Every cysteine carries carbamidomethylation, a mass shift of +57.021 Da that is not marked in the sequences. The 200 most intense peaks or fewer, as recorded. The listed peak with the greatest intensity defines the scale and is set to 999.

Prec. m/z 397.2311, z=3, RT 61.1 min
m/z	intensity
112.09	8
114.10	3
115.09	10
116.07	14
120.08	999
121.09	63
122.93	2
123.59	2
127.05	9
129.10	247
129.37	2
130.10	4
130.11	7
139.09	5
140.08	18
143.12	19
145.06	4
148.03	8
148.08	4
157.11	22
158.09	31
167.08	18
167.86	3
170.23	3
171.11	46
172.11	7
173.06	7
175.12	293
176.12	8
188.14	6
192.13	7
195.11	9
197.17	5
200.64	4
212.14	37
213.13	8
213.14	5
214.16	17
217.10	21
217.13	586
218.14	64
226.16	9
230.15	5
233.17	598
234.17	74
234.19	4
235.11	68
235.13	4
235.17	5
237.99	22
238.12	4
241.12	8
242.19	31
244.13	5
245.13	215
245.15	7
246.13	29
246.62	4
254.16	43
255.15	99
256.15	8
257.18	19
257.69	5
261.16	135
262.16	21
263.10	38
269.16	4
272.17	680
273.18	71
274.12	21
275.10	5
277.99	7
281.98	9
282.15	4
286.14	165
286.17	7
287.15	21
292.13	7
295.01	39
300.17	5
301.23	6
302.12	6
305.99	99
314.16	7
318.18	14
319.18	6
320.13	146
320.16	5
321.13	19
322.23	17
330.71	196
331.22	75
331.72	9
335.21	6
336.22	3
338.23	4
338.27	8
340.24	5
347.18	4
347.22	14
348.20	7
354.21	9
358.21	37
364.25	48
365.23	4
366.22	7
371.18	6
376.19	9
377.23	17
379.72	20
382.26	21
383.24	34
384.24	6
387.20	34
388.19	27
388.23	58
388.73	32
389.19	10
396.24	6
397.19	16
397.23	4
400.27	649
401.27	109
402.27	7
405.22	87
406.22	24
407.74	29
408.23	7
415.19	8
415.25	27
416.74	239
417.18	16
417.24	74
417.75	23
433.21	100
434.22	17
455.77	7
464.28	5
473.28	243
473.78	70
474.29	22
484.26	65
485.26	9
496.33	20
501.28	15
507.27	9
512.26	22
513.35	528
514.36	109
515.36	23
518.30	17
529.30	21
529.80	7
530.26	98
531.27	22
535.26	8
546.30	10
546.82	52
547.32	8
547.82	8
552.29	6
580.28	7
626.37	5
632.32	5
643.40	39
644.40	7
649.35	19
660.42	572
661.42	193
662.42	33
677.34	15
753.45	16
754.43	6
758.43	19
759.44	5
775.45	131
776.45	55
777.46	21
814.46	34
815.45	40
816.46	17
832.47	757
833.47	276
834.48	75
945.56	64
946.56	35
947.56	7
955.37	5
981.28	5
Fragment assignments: 175.12 y1 +R, 272.17 y2 +P, 400.27 y3 +K, 200.64 y3^2, 513.35 y4 +L, 257.18 y4^2, 660.42 y5 +F, 330.71 y5^2, 775.45 y6 +D, 388.23 y6^2, 832.47 y7 +G, 416.74 y7^2, 945.56 y8 +L, 473.28 y8^2, 546.82 y9^2 +F, 245.13 b2 +PF, 358.21 b3 +L, 530.26 b5 +GD, 157.11 y1-18, 158.09 y1-17, 254.16 y2-18, 255.15 y2-17, 382.26 y3-18, 383.24 y3-17, 192.13 y3-17^2, 496.33 y4-17, 643.40 y5-17, 758.43 y6-17, 379.72 y6-17^2, 814.46 y7-18, 815.45 y7-17, 407.74 y7-18^2, 464.28 y8-18^2, 512.26 b5-18, 217.13 a2, 397.23 precursor^3, 143.12 int(LG-28), 145.06 int(GD-28), 171.11 int(LG), 173.06 int(GD), 226.16 int(KP), 233.17 int(FL-28), 235.11 int(DF-28), 242.19 int(LK), 261.16 int(FL), 263.10 int(DF), 286.14 int(LGD), 318.18 int(FLG), 320.13 int(GDF), 376.19 int(DFL), 433.21 int(FLGD), 112.09 R-17 immonium, 120.08 F immonium, 121.09 F immonium isotope, 176.12 y1 isotope, 218.14 a2 isotope, 234.17 int(FL-28) isotope, 246.13 b2 isotope, 256.15 y2-17 isotope, 257.69 y4^2 isotope, 262.16 int(FL) isotope, 273.18 y2 isotope, 287.15 int(LGD) isotope, 319.18 int(FLG) isotope, 321.13 int(GDF) isotope, 331.22 y5^2 isotope, 331.72 y5^2 2nd isotope, 384.24 y3-17 isotope, 388.73 y6^2 isotope, 401.27 y3 isotope, 402.27 y3 2nd isotope, 408.23 y7-18^2 isotope, 417.24 y7^2 isotope, 417.75 y7^2 2nd isotope, 434.22 int(FLGD) isotope, 473.78 y8^2 isotope, 474.29 y8^2 2nd isotope, 514.36 y4 isotope, 515.36 y4 2nd isotope, 531.27 b5 isotope, 547.32 y9^2 isotope, 547.82 y9^2 2nd isotope, 644.40 y5-17 isotope, 661.42 y5 isotope, 776.45 y6 isotope, 777.46 y6 2nd isotope, 816.46 y7-17 isotope, 833.47 y7 isotope, 834.48 y7 2nd isotope, 946.56 y8 isotope, 947.56 y8 2nd isotope
Putative peptide: PFLGDFLKPR [confident]
Bond coverage: 9 of 9
Protein match: Small RNA 2'-O-methyltransferase (HENMT1, Q5T8I9)
Protein positions: 93-102
Residues the ladder does not order: none

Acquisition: The sample was taken from Homo sapiens. The data were collected using HCD fragmentation.